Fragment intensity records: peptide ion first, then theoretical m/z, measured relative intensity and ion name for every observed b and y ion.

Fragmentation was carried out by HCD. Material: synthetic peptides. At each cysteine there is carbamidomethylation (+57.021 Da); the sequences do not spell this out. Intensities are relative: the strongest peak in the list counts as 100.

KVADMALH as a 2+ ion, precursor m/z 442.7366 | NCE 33
156.077 100 y1
228.171 1 b2
269.161 16 y2
340.198 6 y3
414.235 2 b4
471.238 7 y4
586.265 2 y5
616.312 2 b6
657.302 18 y6
729.396 3 b7
756.371 8 y7

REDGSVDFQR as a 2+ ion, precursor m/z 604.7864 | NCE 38
175.119 51 y1
286.151 21 b2
303.178 8 y2
322.654 1 b6^2
380.167 1 b7^2
401.178 47 b3
450.246 93 y3
453.701 1 b8^2
458.199 3 b4
462.215 1 y8^2
545.231 13 b5
565.273 5 y4
644.300 15 b6
664.341 3 y5
751.373 3 y6
759.327 100 b7
808.395 36 y7
906.395 14 b8
923.422 15 y8
1034.454 9 b9
1052.464 14 y9

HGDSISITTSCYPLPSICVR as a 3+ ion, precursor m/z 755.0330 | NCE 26
175.119 1 y1
366.197 25 y6^2
406.201 8 b8^2
434.218 4 y3
456.725 1 b9^2
471.266 13 y8^2
510.231 4 b5
552.797 9 y9^2
597.263 2 b6
634.334 4 y5
710.347 14 b7
731.387 69 y6
811.394 9 b8
844.471 6 y7
912.442 5 b9
941.524 100 y8
999.474 2 b10
1104.587 14 y9
1159.505 16 b11
1264.618 5 y10
1322.568 16 b12
1351.650 2 y11
1532.705 4 b14